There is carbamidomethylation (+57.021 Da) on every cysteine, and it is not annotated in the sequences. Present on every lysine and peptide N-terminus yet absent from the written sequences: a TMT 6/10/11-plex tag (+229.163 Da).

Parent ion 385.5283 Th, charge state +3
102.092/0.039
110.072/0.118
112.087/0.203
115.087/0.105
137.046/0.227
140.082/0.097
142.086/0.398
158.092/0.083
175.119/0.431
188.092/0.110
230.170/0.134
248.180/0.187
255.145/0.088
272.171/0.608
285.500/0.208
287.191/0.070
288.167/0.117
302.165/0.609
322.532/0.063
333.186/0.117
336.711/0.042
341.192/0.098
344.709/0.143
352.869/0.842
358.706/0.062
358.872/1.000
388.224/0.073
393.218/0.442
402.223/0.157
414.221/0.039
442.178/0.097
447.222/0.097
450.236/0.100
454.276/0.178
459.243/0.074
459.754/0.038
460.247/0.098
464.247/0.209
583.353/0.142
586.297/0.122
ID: GCRLS[+79.9663]PR
Est. probability: 99%
Chemical formula: C41[13C]4H81N15[15N]O15PS
Monoisotopic mass: 1153.5630 Da
Precursor error: +0.0 ppm
Matched intensity: 50%
Bond coverage: 6 of 6
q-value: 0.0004
Taxon: Mus musculus
Order not shown by the fragments: none
What each peak is:
102.092/0.039 ?
110.072/0.118 ?
112.087/0.203 Imm-R-17
115.087/0.105 ?
137.046/0.227 ?
140.082/0.097 ?
142.086/0.398 ?
158.092/0.083 y1-17
175.119/0.431 y1
188.092/0.110 ?
230.170/0.134 whole tag
248.180/0.187 ?
255.145/0.088 y2-17
272.171/0.608 y2
285.500/0.208 ?
287.191/0.070 b1
288.167/0.117 ?
302.165/0.609 b3(2+)
322.532/0.063 ?
333.186/0.117 ?
336.711/0.042 ?
341.192/0.098 y3-98
344.709/0.143 ?
352.869/0.842 parent-98(3+)
358.706/0.062 b4(2+)
358.872/1.000 ?
388.224/0.073 ?
393.218/0.442 b5-98(2+)
402.223/0.157 ?
414.221/0.039 ?
442.178/0.097 ?
447.222/0.097 b2
450.236/0.100 ?
454.276/0.178 y4-98
459.243/0.074 ?
459.754/0.038 ?
460.247/0.098 ?
464.247/0.209 ?
583.353/0.142 ?
586.297/0.122 b3-17

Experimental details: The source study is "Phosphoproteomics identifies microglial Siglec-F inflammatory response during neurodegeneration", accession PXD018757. Species sampled: Mus musculus. Sample conditions: method: TMT labelled, phosphopeptide enrichment, LC-MS/MS. Digestion was done with trypsin. Fragmented by HCD.